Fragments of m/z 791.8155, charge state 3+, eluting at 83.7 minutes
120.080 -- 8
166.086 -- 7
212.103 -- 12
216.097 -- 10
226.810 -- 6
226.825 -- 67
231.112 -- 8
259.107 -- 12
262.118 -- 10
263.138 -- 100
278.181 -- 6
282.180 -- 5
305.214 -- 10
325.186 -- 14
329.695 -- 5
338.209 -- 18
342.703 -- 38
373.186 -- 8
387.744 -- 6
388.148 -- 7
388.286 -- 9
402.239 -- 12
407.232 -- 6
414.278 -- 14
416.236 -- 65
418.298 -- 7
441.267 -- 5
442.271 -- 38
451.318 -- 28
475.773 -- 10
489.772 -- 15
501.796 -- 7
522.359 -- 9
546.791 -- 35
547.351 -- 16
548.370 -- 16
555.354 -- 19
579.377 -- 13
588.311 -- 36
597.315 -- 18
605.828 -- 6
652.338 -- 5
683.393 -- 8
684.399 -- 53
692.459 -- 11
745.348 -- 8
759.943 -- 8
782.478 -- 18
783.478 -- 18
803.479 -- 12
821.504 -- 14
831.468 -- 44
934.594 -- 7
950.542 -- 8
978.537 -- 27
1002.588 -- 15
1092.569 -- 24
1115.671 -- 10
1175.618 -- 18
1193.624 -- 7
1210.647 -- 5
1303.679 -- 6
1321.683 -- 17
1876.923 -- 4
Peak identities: 451.32 (y1 +K[TMTpro]) | 579.38 (y2 +Q) | 692.46 (y3 +L) | 821.50 (y4 +E) | 934.59 (y5 +I) | 547.35 (b2 +NK[TMTpro]) | 338.21 (b3++ +Q) | 387.74 (b4++ +V) | 1002.59 (b6 +ID) | 501.80 (b6++) | 1115.67 (b7 +I) | 329.70 (b3-NH3++) | 305.21 (tag ion)
Best candidate: NK[TMTpro]QVIDIPNLIELQK[TMTpro], 0.90
Elemental formula: C95[13C]14H187N23[15N]4O30
Calculated monoisotopic mass: 2372.4288 Da
Mass error: -1.7 ppm
Share of listed intensity explained: 15%
Protein: DNA-directed RNA polymerase subunit beta (rpoB, Q6MJ09)
Position in protein: 30-44
Measured neutral mass: 2372.425 Da

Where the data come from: The sample was digested using trypsin. Acquired on Orbitrap Fusion Lumos.